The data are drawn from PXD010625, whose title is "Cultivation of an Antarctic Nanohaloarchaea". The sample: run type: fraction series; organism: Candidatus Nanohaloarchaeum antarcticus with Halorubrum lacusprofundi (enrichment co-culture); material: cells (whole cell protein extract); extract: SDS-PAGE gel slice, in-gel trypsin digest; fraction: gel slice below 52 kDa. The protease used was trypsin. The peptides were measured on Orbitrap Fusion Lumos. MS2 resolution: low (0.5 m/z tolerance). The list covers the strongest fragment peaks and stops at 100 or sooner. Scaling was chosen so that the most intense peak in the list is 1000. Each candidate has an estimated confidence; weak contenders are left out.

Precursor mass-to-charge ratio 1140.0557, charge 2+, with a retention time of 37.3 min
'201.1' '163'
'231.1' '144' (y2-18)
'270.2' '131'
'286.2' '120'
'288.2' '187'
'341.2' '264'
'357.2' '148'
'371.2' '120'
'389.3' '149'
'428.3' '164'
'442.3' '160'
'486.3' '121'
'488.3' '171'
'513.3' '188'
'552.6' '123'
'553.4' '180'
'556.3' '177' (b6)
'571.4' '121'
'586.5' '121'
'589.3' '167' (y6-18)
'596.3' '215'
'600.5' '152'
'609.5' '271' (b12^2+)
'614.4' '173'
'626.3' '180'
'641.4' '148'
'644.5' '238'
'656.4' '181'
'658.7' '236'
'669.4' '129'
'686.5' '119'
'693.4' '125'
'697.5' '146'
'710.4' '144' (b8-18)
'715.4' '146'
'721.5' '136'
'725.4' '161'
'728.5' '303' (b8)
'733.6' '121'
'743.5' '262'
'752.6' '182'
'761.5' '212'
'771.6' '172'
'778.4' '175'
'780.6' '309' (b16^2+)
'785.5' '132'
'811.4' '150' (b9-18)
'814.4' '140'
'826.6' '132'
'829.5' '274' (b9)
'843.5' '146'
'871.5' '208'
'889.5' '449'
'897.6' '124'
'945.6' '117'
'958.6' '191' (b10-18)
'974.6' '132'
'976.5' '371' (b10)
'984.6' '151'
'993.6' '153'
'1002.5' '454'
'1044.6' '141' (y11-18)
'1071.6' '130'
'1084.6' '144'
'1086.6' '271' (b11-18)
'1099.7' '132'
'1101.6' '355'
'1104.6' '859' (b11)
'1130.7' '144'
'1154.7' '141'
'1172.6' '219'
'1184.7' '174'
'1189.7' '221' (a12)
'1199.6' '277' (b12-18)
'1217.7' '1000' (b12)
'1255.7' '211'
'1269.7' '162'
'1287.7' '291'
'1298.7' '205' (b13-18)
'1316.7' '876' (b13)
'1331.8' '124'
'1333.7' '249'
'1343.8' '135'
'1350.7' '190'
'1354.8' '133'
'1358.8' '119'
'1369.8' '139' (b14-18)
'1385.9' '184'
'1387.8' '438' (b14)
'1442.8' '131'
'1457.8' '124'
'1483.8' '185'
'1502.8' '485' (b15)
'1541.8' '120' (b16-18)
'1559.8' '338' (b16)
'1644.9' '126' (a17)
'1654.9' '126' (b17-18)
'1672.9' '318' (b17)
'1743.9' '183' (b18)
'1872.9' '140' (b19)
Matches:
1) SKPAGDTATFQIVADGLAESAET, 99%
PTMs: none
Chemical formula: C97H155N25O38
Theoretical neutral mass: 2278.0965 Da
Precursor mass error: +0.2 ppm
Matched intensity: 42%
Bond coverage: 13 of 22
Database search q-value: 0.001